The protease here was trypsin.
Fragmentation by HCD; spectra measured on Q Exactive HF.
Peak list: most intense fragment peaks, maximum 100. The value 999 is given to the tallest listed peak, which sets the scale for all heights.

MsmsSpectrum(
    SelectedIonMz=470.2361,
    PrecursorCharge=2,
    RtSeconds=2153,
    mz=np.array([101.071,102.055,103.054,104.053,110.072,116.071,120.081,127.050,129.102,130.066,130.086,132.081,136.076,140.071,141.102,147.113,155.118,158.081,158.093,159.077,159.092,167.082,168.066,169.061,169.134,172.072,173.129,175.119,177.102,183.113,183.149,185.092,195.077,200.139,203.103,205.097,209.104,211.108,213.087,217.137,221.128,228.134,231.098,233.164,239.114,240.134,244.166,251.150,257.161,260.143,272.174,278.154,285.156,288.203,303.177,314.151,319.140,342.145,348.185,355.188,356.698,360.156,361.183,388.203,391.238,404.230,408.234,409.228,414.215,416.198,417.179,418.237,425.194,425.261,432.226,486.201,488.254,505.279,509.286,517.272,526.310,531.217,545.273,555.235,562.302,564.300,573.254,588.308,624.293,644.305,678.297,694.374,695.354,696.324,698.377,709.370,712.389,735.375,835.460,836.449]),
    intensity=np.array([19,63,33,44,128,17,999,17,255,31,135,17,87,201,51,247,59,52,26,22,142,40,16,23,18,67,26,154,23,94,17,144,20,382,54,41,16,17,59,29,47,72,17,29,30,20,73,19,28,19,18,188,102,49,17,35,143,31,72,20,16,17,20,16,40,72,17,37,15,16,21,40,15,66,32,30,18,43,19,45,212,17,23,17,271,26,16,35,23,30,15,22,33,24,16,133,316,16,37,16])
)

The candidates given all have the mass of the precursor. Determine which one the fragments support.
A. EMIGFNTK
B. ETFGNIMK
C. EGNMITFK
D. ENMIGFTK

The answer is B.

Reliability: confident
Annotated peaks: 147.113 [y1]; 278.154 [y2]; 391.238 [y3]; 505.279 [y4]; 562.302 [y5]; 709.370 [y6]; 355.188 [y6²⁺]; 231.098 [b2]; 129.102 [y1-H2O]; 130.086 [y1-NH3]; 260.143 [y2-H2O]; 488.254 [y4-NH3]; 545.273 [y5-NH3]; 213.087 [b2-H2O]; 360.156 [b3-H2O]; 417.179 [b4-H2O]; 531.217 [b5-H2O]; 644.305 [b6-H2O]; 102.055 [a1]; 203.103 [a2]; 285.156 [int. GNI]; 319.140 [int. FGN]; 416.198 [int. GNIM]; 432.226 [int. FGNI]; 104.053 [M immonium]; 120.081 [F immonium]